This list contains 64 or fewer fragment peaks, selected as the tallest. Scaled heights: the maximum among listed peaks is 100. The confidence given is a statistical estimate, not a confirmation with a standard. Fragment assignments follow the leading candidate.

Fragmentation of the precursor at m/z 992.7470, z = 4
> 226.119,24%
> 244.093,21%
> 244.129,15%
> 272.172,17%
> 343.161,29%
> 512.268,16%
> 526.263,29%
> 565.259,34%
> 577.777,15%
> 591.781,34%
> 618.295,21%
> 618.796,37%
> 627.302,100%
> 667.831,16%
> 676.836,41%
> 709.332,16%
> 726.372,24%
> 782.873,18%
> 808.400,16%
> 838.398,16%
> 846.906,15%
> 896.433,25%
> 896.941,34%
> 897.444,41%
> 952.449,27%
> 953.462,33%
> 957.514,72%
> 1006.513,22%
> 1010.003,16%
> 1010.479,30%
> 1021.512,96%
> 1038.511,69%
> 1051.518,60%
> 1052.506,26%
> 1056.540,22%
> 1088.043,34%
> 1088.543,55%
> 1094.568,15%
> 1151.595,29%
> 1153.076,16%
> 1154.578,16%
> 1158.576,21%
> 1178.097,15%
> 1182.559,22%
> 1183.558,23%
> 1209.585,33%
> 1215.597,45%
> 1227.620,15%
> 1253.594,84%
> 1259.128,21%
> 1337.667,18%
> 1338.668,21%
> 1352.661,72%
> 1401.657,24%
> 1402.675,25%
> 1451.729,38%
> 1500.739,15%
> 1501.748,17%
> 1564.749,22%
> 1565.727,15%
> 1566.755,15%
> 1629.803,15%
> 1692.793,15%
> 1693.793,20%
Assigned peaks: y2 = 272.172, y8 = 1021.512, y9 = 1158.576, y10 = 1215.597, y11 = 1401.657, y12 = 1564.749, y12²⁺ = 782.873, y13 = 1692.793, y13²⁺ = 846.906, y14²⁺ = 896.433, y16²⁺ = 1010.003, y17²⁺ = 1038.511, y18²⁺ = 1088.043, y20²⁺ = 1209.585, y21²⁺ = 1259.128, b3 = 244.129, b9 = 952.449, b10 = 1051.518, b10²⁺ = 526.263, b11 = 1182.559, b11²⁺ = 591.781, b12 = 1253.594, b12²⁺ = 627.302, b13 = 1352.661, b13²⁺ = 676.836, b14 = 1451.729, b14²⁺ = 726.372, b17²⁺ = 897.444, y8-CH4SO = 957.514, y9-CH4SO = 1094.568, y10-CH4SO = 1151.595, y12-CH4SO = 1500.739, y13-NH3²⁺ = 838.398, y17-CH4SO²⁺ = 1006.513, b3-H2O = 226.119, b12-H2O²⁺ = 618.295, b12-NH3²⁺ = 618.796, b13-H2O²⁺ = 667.831, int(NE) = 244.093, int(VNE) = 343.161, y14²⁺+i = 896.941, y18²⁺+i = 1088.543, b11+i = 1183.558, y12-CH4SO+i = 1501.748, y13+i = 1693.793
Rank 1: GSVVESQHQVMAVVVNEVGNLVQYWGHPQYLTM[+15.9949]PR - almost certain
PTMs: oxidation on M33
Calculated mass: 3966.9509 Da
Error: +2.0 ppm
Share of listed intensity explained: 80%
Bonds covered: 19 of 34
Source protein: Asparaginase (Bd2485, Q6MKB9)
Residues: 42-76
Precursor neutral mass: 3966.959 Da

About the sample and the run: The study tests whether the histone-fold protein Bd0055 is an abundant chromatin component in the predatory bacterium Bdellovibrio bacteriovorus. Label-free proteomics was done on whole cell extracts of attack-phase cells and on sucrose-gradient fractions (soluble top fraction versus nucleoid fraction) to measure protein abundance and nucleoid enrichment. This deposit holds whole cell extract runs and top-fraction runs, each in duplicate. The sample: organism: Bdellovibrio bacteriovorus; material: cells; extract: whole cell extract; method: Q Exactive, HCD, 120 min gradient. Proteolytic enzyme: trypsin. Fragmentation was carried out by HCD.